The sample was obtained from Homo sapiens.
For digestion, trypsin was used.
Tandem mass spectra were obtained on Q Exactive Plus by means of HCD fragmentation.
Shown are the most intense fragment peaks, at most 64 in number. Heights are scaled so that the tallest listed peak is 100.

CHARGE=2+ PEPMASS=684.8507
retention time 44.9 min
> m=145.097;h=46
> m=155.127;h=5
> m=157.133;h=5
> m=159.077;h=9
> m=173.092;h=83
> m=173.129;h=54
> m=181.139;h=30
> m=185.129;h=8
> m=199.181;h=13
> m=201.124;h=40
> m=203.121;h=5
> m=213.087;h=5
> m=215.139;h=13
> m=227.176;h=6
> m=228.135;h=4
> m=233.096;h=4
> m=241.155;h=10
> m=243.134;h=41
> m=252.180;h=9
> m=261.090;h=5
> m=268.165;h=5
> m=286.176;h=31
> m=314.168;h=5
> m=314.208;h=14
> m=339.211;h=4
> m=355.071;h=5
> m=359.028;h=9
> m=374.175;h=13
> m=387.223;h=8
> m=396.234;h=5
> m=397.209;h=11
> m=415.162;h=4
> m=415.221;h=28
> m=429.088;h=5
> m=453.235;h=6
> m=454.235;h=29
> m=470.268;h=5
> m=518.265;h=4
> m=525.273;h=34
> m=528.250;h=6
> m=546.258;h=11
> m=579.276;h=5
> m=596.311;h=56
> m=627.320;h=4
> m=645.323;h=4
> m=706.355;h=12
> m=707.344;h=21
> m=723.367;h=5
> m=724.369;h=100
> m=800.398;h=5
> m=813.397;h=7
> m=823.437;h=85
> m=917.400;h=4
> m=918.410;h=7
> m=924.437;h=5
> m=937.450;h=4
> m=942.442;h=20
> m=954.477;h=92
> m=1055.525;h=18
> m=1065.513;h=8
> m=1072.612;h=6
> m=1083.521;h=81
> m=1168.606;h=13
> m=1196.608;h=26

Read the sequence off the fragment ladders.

From precursor m/z 684.8507 and charge 2+, the neutral mass comes to 1367.687 Da.

y series, read from the C-terminus, beginning at water plus a proton (19.018):
y1 181.139: +162.121 = R(+6.02)
y? 454.235: +273.096 = maybe S + W; order not shown
y? 525.273: +71.038 = A
y? 596.311: +71.038 = A
y? 724.369: +128.058 = Q
y? 823.437: +99.068 = V
y? 954.477: +131.040 = M
y? 1083.521: +129.044 = E
y? 1196.608: +113.087 = L/I
Subtracting the last y ion from MH+: 172.09 = maybe A + T; order not shown

b ions, from the N-terminus, starting at a proton (1.007):
b2 173.092: +172.085 = maybe A + T; order not shown
b3 286.176: +113.084 = L/I
b4 415.221: +129.045 = E
b5 546.258: +131.037 = M
b6 645.323: +99.065 = V

Putting the steps together: (172.085 Da)LEMVQAA(273.096 Da)R(+6). This is not a full sequence. L is written for L/I.

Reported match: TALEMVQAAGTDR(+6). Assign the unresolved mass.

TA weighs 172.085, for the gap of 172.085.
GTD weighs 273.096, for the gap of 273.096.
Calculated mass 1367.681 Da; observed 1367.687 Da.

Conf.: almost certain, 99%
Assignments: 724.369 (y7), 954.477 (y9), 823.437 (y8), 173.092 (b2), 1083.521 (y10), 596.311 (y6), 145.097 (a2), 243.134 (int(LE)), 525.273 (y5), 286.176 (b3), 181.139 (y1), 454.235 (y4), 415.221 (b4), 1196.608 (y11), 707.344 (y7-17), 1055.525 (b11-18), 215.139 (int(LE-28)), 374.175 (int(LEM)), 706.355 (y7-18), 546.258 (b5), 159.077 (int(GT)), 1065.513 (y10-18), 387.223 (a4), 185.129 (int(AL)), 528.250 (b5-18), 261.090 (int(EM)), 157.133 (int(AL-28)), 268.165 (b3-18), 937.450 (y9-17), 645.323 (b6), 518.265 (a5), 233.096 (int(EM-28)), 228.135 (int(VQ)), 627.320 (b6-18)